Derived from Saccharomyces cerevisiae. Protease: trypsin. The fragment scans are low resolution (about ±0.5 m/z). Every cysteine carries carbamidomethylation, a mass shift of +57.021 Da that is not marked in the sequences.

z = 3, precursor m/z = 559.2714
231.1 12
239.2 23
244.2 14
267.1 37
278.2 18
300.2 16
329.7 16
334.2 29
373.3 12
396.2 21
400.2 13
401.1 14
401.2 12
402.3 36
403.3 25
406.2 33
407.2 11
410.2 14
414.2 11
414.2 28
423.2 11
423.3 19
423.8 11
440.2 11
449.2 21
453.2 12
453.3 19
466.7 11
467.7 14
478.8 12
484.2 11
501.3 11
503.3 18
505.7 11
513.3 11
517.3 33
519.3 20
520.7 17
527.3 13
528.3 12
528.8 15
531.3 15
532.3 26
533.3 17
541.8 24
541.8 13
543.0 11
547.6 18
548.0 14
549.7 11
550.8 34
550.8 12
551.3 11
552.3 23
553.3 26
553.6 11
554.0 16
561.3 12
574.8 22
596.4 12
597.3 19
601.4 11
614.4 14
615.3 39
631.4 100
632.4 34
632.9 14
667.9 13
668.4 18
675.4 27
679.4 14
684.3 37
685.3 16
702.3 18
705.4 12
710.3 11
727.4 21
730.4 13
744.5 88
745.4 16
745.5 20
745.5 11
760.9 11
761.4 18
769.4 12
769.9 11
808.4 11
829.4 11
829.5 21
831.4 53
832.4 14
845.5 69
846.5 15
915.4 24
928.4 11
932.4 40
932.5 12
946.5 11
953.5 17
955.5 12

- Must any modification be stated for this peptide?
  None to report.

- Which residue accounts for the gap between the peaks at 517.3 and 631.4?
  A difference of 114.1 is observed; it matches asparagine (N), residue mass 114.0.

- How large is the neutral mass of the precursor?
  1674.792 Da, obtained as 3 × (m/z − 1.00728).

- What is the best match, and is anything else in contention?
  1) HEFNSSETLNDVRK 0.99

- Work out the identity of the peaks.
  631.4 (y5+) | 744.5 (y6+) | 845.5 (y7+) | 831.4 (b7+) | 932.4 (b8+) | 615.3 (b5+) | 267.1 (b2+) | 684.3 (b6-H2O+) | 402.3 (y3+) | 632.4 (y5+ isotope) | 517.3 (y4+) | 414.2 (b3+) | 239.2 (a2+) | 574.8 (y10++) | 396.2 (b3-H2O+) | 727.4 (y6-NH3+) | 597.3 (b5-H2O+) | 423.3 (y7++) | 702.3 (b6+) | 745.4 (y6+ isotope) | 846.5 (y7+ isotope) | 531.3 (y9++) | 614.4 (y5-NH3+) | 832.4 (b7+ isotope) | 705.4 (y12++) | 769.9 (y13++) | 466.7 (b8++)

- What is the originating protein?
  UBX domain-containing protein 7 (UBX7, P38349), residues 231 to 244.

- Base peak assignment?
  m/z 631.4, ion y5+, the last 5 residues (NDVRK), charge 1+.

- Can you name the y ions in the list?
  y3, y4, y5, y6, y7, y9, y10, y12 and y13.